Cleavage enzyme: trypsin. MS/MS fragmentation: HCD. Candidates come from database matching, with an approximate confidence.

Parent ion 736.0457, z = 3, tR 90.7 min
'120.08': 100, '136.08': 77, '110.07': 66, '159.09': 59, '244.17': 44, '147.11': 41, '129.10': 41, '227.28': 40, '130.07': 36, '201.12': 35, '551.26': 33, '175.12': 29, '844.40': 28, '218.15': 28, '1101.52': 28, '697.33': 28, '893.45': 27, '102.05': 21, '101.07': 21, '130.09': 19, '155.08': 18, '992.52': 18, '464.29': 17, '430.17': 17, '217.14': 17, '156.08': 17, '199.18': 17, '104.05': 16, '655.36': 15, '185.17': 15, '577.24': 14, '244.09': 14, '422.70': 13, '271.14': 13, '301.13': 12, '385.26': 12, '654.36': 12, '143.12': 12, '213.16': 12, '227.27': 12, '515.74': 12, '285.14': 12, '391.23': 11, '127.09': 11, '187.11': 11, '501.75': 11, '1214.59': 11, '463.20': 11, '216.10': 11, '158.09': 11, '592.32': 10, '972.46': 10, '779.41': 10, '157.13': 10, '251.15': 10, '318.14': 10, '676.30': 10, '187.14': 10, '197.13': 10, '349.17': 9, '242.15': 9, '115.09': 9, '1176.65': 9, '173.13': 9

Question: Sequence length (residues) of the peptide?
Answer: Residue count: 18.

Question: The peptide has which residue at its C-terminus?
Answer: Lysine [K].

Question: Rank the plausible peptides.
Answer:
* PGYLEHFWALVNWEFVAK: 99%

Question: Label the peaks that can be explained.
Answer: 102.05 -> Imm-E | 110.07 -> Imm-H | 120.08 -> Imm-F | 127.09 -> a2 | 129.10 -> y1-H2O | 130.09 -> y1-NH3 | 136.08 -> Imm-Y | 147.11 -> y1 | 155.08 -> b2 | 159.09 -> Imm-W | 185.17 -> internal LV-CO | 201.12 -> y2-NH3 | 213.16 -> internal LV | 218.15 -> y2 | 285.14 -> internal HF | 301.13 -> internal NW | 318.14 -> b3 | 349.17 -> b6 2+ | 422.70 -> b7 2+ | 430.17 -> internal NWE | 463.20 -> internal WEF | 464.29 -> y4 | 515.74 -> b8 2+ | 551.26 -> b9 2+ | 577.24 -> internal NWEF | 697.33 -> b6 | 779.41 -> y6 | 844.40 -> b7 | 893.45 -> y7 | 992.52 -> y8 | 1101.52 -> b9 | 1176.65 -> y10 | 1214.59 -> b10

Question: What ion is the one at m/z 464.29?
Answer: m/z 464.29: y4, the last 4 residues (FVAK), charge 1+.

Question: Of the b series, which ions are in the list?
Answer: b2, b3, b6, b7, b8, b9 and b10.

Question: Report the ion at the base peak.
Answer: m/z 120.08 = Imm-F; the immonium ion of phenylalanine.

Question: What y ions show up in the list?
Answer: y1, y2, y4, y6, y7, y8 and y10.